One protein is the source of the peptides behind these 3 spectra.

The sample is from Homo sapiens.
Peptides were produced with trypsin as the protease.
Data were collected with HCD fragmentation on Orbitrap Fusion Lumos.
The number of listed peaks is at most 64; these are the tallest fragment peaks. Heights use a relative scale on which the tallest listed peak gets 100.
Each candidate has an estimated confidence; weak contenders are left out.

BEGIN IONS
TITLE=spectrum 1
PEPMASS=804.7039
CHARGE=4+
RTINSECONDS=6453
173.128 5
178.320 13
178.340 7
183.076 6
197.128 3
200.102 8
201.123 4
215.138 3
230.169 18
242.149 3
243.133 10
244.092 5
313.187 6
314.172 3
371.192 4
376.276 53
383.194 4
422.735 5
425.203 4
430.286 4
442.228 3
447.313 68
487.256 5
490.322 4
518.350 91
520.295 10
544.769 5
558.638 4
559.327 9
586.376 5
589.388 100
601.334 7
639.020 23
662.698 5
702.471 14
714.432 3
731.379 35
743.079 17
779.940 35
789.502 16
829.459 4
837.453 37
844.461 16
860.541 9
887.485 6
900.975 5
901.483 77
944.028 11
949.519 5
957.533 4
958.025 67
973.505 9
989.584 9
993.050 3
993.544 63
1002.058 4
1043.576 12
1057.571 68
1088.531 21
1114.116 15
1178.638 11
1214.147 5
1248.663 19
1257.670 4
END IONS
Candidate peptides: {"(tmt)-SLEGDLEDLK(tmt)DQIAQLEASLAAAK(tmt)": "firm, 99%"}
Explained peaks: 173.128 internal SL-CO; 200.102 internal AQ; 201.123 internal SL; 215.138 internal LE-CO; 230.169 cleaved tag; 242.149 internal QI; 243.133 internal LE; 244.092 internal DQ; 313.187 internal QIA; 314.172 internal LEA; 371.192 internal QLE; 376.276 y1; 430.286 b2; 442.228 internal AQLE; 447.313 y2; 518.350 y3; 559.327 b3; 586.376 internal DLK(tmt); 589.388 y4; 702.471 y5; 714.432 internal LK(tmt)DQ; 731.379 b5; 779.940 b10++; 789.502 y6; 837.453 b11++; 844.461 b6; 860.541 y7; 901.483 b12++; 949.519 b13-NH3++; 958.025 b13++; 973.505 b7; 989.584 y8; 993.544 b14++; 1057.571 b15++; 1088.531 b8; 1114.116 b16++; 1178.638 b17++; 1214.147 b18++; 1248.663 b19-H2O++; 1257.670 b19++

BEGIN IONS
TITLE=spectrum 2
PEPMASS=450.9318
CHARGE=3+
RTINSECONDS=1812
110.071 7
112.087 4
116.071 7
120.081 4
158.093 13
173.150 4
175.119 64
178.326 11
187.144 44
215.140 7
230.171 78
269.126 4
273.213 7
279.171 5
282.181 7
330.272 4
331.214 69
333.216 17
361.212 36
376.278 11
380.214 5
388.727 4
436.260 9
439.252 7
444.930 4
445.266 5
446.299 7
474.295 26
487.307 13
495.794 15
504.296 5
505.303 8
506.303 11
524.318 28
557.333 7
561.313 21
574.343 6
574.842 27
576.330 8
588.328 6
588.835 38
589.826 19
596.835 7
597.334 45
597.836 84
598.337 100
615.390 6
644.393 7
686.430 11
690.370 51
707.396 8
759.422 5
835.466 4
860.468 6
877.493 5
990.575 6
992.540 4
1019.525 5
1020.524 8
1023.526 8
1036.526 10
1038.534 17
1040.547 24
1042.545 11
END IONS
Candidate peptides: {"(tmt)-MLTDK(tmt)ER": "firm, 99%"}
Explained peaks: 112.087 imm. R-NH3; 158.093 y1-NH3; 175.119 y1; 230.171 cleaved tag; 331.214 y3++; 333.216 a1; 361.212 b1; 380.214 y4-NH3++; 388.727 y4++; 439.252 y5++; 444.930 parent-H2O+++; 445.266 parent-H2O+++ M+1; 446.299 a2; 474.295 b2; 495.794 y6++; 524.318 b5++; 557.333 b3-H2O; 574.343 internal TDK(tmt); 588.835 b6++; 644.393 y3-NH3; 690.370 b4; 759.422 y4-NH3; 860.468 y5-NH3; 877.493 y5; 990.575 y6

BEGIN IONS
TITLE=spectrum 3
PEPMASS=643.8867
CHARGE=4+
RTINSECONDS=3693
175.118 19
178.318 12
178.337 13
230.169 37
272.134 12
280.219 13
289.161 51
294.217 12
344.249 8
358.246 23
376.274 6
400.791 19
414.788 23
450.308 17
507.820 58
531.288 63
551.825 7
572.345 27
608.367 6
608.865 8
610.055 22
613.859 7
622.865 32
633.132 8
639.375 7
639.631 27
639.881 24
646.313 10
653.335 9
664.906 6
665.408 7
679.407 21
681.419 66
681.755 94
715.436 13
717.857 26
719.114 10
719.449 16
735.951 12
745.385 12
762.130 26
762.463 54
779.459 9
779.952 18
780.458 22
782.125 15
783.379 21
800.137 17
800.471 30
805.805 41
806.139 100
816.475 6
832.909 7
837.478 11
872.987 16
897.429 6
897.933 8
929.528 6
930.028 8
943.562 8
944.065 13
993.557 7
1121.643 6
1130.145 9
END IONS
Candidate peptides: {"(tmt)-K(tmt)QLADETLLK(tmt)VDLENR": "firm, 99%"}
Explained peaks: 175.118 y1; 230.169 cleaved tag; 272.134 y2-NH3; 289.161 y2; 294.217 b1++; 358.246 b2++; 414.788 b3++; 450.308 b4++; 507.820 b5++; 531.288 y4; 551.825 y7++; 572.345 b6++; 608.367 y8++; 608.865 y8++ M+1; 610.055 b10+++; 613.859 b7-H2O++; 622.865 b7++; 639.631 parent-NH3++++; 639.881 parent-NH3++++ M+1; 646.313 y5; 664.906 y9++; 665.408 y9++ M+1; 679.407 b8++; 681.419 b12+++; 681.755 b12+++ M+1; 715.436 y10++; 719.114 b13+++; 719.449 b13+++ M+1; 735.951 b9++; 745.385 y6; 762.130 b14+++; 762.463 b14+++ M+1; 779.952 y11++; 780.458 y11++ M+1; 800.137 b15+++; 800.471 b15+++ M+1; 872.987 y13++; 929.528 y14++; 930.028 y14++ M+1; 993.557 y15++

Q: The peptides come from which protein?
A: Lamin-B1 (LMNB1, P20700).

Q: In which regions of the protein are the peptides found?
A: SLEGDLEDLKDQIAQLEASLAAAK (158-181), KQLADETLLKVDLENR (182-197), MLTDKER (338-344).

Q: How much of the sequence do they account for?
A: Coverage = 47/586 residues = 8%.